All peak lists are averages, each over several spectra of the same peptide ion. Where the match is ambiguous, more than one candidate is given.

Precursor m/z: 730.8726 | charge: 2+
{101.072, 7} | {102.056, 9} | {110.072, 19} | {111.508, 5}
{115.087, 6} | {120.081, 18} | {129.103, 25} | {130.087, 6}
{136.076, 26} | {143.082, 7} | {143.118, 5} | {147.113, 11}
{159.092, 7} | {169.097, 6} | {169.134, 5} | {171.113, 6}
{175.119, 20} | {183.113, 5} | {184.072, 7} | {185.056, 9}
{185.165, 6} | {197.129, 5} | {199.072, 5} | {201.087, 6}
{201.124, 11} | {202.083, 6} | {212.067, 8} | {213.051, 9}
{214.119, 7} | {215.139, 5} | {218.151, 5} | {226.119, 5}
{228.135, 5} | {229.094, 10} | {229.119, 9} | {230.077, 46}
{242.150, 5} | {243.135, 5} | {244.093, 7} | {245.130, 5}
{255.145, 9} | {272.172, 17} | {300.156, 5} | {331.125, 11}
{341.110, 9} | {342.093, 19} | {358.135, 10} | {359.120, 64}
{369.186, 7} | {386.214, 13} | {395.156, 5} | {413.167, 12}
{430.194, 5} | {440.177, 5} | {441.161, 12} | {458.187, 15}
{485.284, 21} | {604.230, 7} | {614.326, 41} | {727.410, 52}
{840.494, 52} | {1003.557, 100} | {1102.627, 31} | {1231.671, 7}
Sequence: NN(deam)EVYLIEVNPR
Conf.: leaning
Lower-ranked matches: N(deam)NEVYLIEVNPR - doubtful
Too few site-determining ions to place the modification firmly.
Annotation under the best match:
Imm-E: 102.056
Imm-Y: 136.076
y1: 175.119
EV-CO internal: 201.124
a2: 202.083
b2-H2O: 212.067
b2-NH3: 213.051
VN internal: 214.119
IE-CO internal: 215.139
EV internal: 229.119
b2: 230.077
IE internal: 243.135
y2-NH3: 255.145
y2: 272.172
a3: 331.125
b3-H2O: 341.110
b3-NH3: 342.093
b3: 359.120
y3-NH3: 369.186
y3: 386.214
a4: 430.194
b4-H2O: 440.177
b4-NH3: 441.161
b4: 458.187
y4: 485.284
b5-NH3: 604.230
y5: 614.326
y6: 727.410
y7: 840.494
y8: 1003.557
y9: 1102.627
y10: 1231.671

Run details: Organism: Escherichia coli. The fragments were produced by HCD.